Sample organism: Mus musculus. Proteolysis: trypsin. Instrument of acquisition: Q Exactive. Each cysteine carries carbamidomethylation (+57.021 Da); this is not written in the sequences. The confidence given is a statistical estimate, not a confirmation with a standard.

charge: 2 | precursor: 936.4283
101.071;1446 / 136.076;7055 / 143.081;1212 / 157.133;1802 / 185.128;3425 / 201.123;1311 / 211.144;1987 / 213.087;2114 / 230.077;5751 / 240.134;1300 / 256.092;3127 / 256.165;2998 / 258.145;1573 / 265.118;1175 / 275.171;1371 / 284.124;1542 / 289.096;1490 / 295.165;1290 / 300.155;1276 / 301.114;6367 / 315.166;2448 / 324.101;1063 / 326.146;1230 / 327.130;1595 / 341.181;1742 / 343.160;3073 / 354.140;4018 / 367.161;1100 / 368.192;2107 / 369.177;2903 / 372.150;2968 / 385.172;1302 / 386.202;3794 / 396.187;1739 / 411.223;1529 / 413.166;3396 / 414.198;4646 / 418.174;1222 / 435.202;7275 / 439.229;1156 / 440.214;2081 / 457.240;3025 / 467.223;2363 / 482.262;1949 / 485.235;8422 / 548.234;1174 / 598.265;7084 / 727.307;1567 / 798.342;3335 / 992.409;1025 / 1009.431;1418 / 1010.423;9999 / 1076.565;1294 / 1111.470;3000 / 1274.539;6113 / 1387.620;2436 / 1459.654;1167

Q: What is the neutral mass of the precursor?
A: From (m/z − 1.00728) × 2 we get 1870.842 Da.

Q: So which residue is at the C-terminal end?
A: K, that is, lysine.

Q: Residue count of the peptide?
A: 17 residues in total.

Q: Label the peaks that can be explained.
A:
y_2: 275.17
y_3: 435.20
y_4: 598.27
y_5: 727.31
y_6: 798.34
y_8: 1010.42
y_9: 1111.47
y_10: 1274.54
y_11: 1387.62
b_3: 230.08
b_4: 343.16
b_5: 414.20
b_6: 485.24
y_2-NH3: 258.15
y_3-NH3: 418.17
y_8-H2O: 992.41
b_5-H2O: 396.19
b_6-H2O: 467.22
a_4: 315.17
a_5: 386.20
a_6: 457.24
int. AA: 143.08
int. LA-CO: 157.13
int. LA: 185.13
int. PD: 213.09
int. LAA: 256.17
int. YT: 265.12
int. PDA: 284.12
int. CQ: 289.10
int. DLA: 300.16
int. YC: 324.10
int. TPDA: 385.17
int. PDAQ(deam): 413.17
imm. Q: 101.07
imm. Y: 136.08

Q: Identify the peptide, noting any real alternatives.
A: GGDLAAIYTPDAQ(deam)YCQK
Probability correct: 99%